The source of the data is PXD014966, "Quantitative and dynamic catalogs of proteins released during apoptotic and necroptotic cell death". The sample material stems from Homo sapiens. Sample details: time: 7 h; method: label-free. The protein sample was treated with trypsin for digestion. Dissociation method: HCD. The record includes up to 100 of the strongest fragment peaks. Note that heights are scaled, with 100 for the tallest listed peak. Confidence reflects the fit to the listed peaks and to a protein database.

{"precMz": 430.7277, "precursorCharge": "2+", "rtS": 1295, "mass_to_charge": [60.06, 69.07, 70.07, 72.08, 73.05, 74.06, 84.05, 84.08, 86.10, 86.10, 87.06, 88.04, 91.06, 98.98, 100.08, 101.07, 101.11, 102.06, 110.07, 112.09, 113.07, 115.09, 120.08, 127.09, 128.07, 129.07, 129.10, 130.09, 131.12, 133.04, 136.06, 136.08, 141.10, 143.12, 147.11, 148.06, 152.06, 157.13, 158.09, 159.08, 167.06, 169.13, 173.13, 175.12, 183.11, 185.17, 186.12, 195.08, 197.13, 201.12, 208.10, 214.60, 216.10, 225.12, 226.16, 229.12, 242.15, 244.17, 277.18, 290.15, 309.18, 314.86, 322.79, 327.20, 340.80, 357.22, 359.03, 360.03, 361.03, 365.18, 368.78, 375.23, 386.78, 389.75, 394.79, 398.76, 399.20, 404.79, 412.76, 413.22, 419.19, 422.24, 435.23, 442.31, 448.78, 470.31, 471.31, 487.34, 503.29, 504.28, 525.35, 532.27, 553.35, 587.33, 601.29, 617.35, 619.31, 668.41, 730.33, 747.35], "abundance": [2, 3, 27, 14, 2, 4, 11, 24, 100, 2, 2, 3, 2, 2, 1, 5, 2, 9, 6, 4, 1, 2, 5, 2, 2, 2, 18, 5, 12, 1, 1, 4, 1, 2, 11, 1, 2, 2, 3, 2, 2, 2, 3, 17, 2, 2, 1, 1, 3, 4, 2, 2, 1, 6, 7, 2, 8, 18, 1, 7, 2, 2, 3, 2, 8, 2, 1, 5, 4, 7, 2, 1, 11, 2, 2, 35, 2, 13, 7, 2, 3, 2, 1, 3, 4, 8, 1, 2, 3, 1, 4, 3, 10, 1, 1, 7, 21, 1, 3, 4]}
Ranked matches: {"IQSLEDR": "99%"}
Intensity explained: 36%
Protein's organism: Homo sapiens
Explained peaks: immonium L/I = 86.10 | y5 = 619.31 | y1 = 175.12 | immonium E-H2O = 84.05 | immonium E = 102.06 | b2 = 242.15 | y6-H2O++ = 365.18 | y2 = 290.15 | b2-NH3 = 225.12 | immonium Q = 101.07 | y6 = 747.35 | immonium R-NH3 = 112.09 | y1-NH3 = 158.09 | y4 = 532.27 | y6-NH3 = 730.33 | immonium D = 88.04 | y3 = 419.19 | y5-H2O = 601.29